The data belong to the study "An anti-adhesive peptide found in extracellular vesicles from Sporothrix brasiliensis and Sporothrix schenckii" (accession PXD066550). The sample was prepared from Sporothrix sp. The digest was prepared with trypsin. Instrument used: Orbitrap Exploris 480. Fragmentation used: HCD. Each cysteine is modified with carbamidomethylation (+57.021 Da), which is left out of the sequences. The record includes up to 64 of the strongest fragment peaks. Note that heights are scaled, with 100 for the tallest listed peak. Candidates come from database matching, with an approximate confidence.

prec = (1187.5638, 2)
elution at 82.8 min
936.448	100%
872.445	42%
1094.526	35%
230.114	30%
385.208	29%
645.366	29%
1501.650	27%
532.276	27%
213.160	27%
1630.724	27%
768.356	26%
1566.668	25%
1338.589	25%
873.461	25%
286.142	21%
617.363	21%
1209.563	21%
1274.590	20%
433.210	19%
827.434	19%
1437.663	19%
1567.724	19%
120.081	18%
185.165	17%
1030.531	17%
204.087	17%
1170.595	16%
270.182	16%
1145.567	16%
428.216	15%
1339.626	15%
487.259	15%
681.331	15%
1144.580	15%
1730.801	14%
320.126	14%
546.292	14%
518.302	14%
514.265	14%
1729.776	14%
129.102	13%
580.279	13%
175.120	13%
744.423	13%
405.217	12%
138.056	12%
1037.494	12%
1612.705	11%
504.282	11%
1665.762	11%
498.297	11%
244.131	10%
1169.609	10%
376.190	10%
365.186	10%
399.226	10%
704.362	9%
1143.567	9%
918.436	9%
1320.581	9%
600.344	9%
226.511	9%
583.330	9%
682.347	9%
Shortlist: {"VLFDGLVEYEDGTPASTSQM(ox)AK": 0.99}
Modified residues: oxidation on M20
Error: +3.6 ppm
Explained intensity: 64%
Bond coverage: 14 of 21
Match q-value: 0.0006
Neutral mass: 2373.113 Da
Labelled peaks: {"Imm-F": 120.08, "y(1)-H2O": 129.10, "a(2)": 185.17, "b(2)": 213.16, "internal GLV": 270.18, "internal DGL": 286.14, "internal FDG": 320.13, "y(3)": 365.19, "internal LFD": 376.19, "internal DGLV": 385.21, "internal GLVE": 399.23, "internal LFDG": 433.21, "a(5)": 504.28, "b(5)-H2O": 514.27, "b(5)": 532.28, "y(5)": 580.28, "a(6)": 617.36, "b(6)": 645.37, "y(6)": 681.33, "y(7)-CH4SO": 704.36, "b(7)": 744.42, "y(7)": 768.36, "y(9)-CH4SO": 872.45, "b(8)": 873.46, "y(9)-H2O": 918.44, "y(9)": 936.45, "y(10)": 1037.49, "y(11)": 1094.53, "y(12)": 1209.56, "y(13)-CH4SO": 1274.59, "y(13)-H2O": 1320.58, "y(13)": 1338.59, "y(14)": 1501.65, "y(15)-H2O": 1612.71, "y(16)-CH4SO": 1665.76, "y(16)": 1729.78}